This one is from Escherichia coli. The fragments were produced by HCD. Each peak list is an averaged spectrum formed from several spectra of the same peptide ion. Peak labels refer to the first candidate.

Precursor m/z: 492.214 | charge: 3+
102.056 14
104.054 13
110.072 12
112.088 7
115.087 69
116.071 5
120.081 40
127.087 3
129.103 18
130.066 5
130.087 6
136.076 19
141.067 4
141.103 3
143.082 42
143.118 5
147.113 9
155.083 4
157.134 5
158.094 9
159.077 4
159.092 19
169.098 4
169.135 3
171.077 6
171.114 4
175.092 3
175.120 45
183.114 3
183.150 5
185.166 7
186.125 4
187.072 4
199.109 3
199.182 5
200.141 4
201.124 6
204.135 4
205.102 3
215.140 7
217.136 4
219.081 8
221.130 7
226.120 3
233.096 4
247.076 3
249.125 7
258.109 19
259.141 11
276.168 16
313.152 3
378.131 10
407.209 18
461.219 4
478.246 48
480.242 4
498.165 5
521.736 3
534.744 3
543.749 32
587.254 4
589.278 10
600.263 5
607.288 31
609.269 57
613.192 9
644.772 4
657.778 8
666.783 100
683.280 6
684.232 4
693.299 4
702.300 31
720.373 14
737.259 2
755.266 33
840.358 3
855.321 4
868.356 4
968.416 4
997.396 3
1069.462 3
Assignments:
175.120 → y1
276.168 → y2
407.209 → y3
478.246 → y4
607.288 → y5
720.373 → y6
543.749 → y10++
609.269 → y11++
666.783 → y12++
702.300 → y13++
143.082 → b2
258.109 → b3
755.266 → b8
868.356 → b9
997.396 → b10
158.094 → y1-NH3
259.141 → y2-NH3
461.219 → y4-NH3
589.278 → y5-H2O
840.358 → y7-NH3
968.416 → y9-NH3
1069.462 → y10-NH3
534.744 → y10-H2O++
657.778 → y12-H2O++
693.299 → y13-H2O++
737.259 → b8-H2O
115.087 → a2
141.067 → int. TG-H2O
159.077 → int. TG
187.072 → int. AD
205.102 → int. MT-CO
219.081 → int. DM-CO
233.096 → int. MT
247.076 → int. DM
102.056 → immonium E
104.054 → immonium M
112.088 → immonium R-NH3
Proposed peptides: {"AADMTGADIEAMTR plus a sodium ion in place of a proton (+21.982 Da), site not determined": "99%"}